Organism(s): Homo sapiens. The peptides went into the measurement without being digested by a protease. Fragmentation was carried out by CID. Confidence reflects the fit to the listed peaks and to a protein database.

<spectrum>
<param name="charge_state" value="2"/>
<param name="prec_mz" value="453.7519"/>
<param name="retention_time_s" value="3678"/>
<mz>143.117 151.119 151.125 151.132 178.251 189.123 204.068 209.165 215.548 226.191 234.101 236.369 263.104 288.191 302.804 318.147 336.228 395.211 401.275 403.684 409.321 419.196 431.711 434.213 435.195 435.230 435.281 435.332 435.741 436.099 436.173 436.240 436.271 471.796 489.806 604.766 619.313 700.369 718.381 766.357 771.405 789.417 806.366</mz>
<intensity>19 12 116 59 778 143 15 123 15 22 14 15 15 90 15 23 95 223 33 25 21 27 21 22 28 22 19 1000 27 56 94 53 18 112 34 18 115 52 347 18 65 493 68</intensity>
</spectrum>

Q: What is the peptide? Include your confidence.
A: GLM(ox)TSLVAV (99%)

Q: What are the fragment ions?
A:
y2 189.12
y3 288.19
y4 401.28
b3 318.15
b4 419.20
b6 619.31
b7 718.38
b8 789.42
b7-H2O 700.37
b8-H2O 771.41
a2 143.12

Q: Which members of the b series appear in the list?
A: b3, b4, b6, b7 and b8.

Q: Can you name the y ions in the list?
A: y2, y3 and y4.